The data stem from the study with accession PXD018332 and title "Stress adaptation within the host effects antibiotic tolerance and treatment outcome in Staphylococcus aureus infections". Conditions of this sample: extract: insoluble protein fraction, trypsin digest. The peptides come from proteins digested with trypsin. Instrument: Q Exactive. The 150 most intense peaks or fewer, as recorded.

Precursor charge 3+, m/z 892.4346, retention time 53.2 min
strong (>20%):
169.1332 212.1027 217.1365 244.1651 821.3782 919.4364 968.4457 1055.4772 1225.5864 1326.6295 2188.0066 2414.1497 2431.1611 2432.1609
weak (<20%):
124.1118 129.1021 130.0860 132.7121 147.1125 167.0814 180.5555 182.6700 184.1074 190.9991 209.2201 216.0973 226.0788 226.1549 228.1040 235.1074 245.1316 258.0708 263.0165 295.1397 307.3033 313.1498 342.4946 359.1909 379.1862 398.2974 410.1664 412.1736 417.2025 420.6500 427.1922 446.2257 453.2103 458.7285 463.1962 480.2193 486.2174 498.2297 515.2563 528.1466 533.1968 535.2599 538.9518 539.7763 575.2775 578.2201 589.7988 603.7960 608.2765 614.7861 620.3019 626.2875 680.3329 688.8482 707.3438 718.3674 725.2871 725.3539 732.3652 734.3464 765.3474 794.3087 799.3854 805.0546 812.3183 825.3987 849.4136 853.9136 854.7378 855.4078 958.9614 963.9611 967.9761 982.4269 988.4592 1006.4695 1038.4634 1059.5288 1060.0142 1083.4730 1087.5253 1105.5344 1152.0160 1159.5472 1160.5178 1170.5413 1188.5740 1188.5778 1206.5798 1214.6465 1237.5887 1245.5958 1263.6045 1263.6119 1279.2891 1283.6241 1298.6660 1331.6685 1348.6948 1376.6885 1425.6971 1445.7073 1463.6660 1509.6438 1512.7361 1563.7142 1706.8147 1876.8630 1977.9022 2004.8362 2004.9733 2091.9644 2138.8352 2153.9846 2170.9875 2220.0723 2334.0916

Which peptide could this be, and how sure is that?
IMPNTNAQVGHSVTGISFSNNFDPK
Estimated confidence: confident
Runners-up: -

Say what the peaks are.
129.1021 -> y1-H2O; 130.0860 -> y1-NH3; 147.1125 -> y1; 184.1074 -> PN-CO internal; 212.1027 -> PN internal; 216.0973 -> NT internal; 217.1365 -> a2; 226.1549 -> y2-H2O; 235.1074 -> SF internal; 244.1651 -> y2; 245.1316 -> b2; 295.1397 -> PNT-H2O internal; 313.1498 -> PNT internal; 359.1909 -> y3; 427.1922 -> PNTN internal; 463.1962 -> FSNN internal; 498.2297 -> PNTNA internal; 620.3019 -> y5; 626.2875 -> PNTNAQ internal; 734.3464 -> y6; 821.3782 -> y7; 825.3987 -> y15(2+); 853.9136 -> y16(2+); 854.7378 -> y24(3+); 958.9614 -> y18-NH3(2+); 968.4457 -> y8; 1055.4772 -> y9; 1060.0142 -> y20(2+); 1225.5864 -> y11; 1326.6295 -> y12; 1425.6971 -> y13; 1512.7361 -> y14; 1706.8147 -> y16; 2004.9733 -> y19; 2220.0723 -> y21; 2334.0916 -> y22; 2431.1611 -> y23; 2432.1609 -> y23 M+1